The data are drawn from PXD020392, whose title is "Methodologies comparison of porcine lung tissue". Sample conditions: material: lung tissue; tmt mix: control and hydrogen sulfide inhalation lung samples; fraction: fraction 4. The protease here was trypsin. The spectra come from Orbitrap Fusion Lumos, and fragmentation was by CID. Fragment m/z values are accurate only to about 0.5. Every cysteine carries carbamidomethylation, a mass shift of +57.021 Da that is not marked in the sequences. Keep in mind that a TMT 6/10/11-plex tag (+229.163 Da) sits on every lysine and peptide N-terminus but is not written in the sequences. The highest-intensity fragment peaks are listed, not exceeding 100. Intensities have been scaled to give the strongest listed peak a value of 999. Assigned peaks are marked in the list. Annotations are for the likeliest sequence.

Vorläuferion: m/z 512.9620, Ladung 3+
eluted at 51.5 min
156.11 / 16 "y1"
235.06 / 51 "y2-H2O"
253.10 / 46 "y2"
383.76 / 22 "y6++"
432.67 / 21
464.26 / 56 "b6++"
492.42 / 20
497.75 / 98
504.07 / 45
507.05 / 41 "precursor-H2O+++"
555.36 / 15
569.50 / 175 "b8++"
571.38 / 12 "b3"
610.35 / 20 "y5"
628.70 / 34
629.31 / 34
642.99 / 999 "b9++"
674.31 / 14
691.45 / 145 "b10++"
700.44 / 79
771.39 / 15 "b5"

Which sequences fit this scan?
EVLAERPLFPH - 99%

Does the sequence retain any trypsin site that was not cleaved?
None were missed.

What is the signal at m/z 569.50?
What appears at m/z 569.50 is b8++, namely the first 8 residues (EVLAERPL), charge 2+.